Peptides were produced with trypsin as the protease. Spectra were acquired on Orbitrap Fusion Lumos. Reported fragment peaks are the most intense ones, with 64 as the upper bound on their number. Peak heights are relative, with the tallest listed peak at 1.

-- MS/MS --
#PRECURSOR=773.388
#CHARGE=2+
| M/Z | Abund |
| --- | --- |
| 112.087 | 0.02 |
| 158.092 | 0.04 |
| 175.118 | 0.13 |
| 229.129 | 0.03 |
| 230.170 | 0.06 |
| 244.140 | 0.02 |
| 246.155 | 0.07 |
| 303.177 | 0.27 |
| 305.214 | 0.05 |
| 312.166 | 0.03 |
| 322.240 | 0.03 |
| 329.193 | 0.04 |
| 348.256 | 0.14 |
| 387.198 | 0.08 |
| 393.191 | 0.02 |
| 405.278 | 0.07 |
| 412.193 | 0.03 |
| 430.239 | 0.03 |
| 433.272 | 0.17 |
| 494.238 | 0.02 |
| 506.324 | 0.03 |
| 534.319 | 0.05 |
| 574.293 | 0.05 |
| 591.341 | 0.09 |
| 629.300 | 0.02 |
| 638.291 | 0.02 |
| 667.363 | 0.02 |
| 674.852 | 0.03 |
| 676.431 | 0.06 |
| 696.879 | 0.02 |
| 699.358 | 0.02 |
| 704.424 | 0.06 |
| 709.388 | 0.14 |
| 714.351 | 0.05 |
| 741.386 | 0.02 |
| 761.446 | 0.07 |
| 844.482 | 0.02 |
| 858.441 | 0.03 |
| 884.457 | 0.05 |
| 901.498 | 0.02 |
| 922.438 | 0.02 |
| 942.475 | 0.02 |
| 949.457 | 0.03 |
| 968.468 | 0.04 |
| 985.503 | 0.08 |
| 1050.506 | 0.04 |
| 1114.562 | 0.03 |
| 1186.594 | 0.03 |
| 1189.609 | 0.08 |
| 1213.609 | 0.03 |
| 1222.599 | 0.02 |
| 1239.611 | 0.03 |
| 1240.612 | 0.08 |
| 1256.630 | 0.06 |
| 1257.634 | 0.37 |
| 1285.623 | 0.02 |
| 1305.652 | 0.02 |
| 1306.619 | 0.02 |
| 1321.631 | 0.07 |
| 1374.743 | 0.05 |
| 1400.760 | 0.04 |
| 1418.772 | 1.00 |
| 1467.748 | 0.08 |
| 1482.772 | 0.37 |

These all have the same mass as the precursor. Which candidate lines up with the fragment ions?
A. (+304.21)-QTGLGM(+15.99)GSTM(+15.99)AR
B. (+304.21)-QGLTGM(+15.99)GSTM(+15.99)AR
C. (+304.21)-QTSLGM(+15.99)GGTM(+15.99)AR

Best fit: A
Matched fragment ions of the b and y series: 10 for A, 8 for B and 6 for C.

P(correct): 99%
Matched peaks: 112.087 -> immonium R-NH3, 158.092 -> y1-NH3, 175.118 -> y1, 229.129 -> y2-NH3, 246.155 -> y2, 305.214 -> cleaved tag, 329.193 -> y3-CH4SO, 393.191 -> y3, 405.278 -> a1, 430.239 -> y4-CH4SO, 433.272 -> b1, 494.238 -> y4, 506.324 -> a2, 534.319 -> b2, 574.293 -> y6-CH4SO, 591.341 -> b3, 638.291 -> y6, 676.431 -> a4, 704.424 -> b4, 741.386 -> parent-CH4SO^2+, 761.446 -> b5, 844.482 -> b6-CH4SO, 901.498 -> b7-CH4SO